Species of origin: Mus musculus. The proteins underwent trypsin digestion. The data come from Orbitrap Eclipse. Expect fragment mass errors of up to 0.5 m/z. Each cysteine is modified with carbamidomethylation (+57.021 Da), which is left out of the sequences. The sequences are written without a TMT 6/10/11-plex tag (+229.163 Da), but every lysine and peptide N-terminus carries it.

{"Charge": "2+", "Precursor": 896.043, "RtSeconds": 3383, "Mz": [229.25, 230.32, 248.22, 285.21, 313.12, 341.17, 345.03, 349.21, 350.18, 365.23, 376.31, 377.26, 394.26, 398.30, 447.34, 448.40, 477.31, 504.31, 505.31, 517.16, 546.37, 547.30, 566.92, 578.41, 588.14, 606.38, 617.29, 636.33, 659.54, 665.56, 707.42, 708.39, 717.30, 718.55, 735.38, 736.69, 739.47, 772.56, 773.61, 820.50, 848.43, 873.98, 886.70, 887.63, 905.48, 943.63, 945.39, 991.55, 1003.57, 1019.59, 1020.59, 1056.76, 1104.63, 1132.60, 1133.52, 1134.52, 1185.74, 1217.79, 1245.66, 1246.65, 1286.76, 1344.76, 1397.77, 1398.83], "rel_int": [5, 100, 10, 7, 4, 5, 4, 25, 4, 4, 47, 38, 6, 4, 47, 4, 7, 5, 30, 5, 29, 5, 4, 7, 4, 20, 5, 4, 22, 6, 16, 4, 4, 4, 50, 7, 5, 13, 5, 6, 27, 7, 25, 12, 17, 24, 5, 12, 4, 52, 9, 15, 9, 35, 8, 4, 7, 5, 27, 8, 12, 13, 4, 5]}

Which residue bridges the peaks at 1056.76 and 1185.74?
gap=128.98; residue=glutamate (E); residue mass=129.04

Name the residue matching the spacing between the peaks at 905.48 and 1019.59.
The separation is 114.11, consistent with asparagine (N) at residue mass 114.04.

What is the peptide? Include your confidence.
FQTELGNLLVAK [confident, 99%]

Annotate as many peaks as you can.
349.21 a1, 376.31 y1, 447.34 y2, 448.40 y2 13C, 477.31 a2, 505.31 b2, 546.37 y3, 547.30 y3 13C, 578.41 a3, 606.38 b3, 659.54 y4, 707.42 a4, 717.30 b4-H2O, 735.38 b4, 772.56 y5, 773.61 y5 13C, 820.50 a5, 848.43 b5, 886.70 y6, 887.63 y6 13C, 905.48 b6, 943.63 y7, 991.55 a7, 1019.59 b7, 1020.59 b7 13C, 1056.76 y8, 1104.63 a8, 1132.60 b8, 1133.52 b8 13C, 1185.74 y9, 1217.79 a9, 1245.66 b9, 1246.65 b9 13C, 1286.76 y10, 1344.76 b10, 1398.83 b11-NH3

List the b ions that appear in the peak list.
b2, b3, b4, b5, b6, b7, b8, b9 and b10.

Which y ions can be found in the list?
y1, y2, y3, y4, y5, y6, y7, y8, y9 and y10.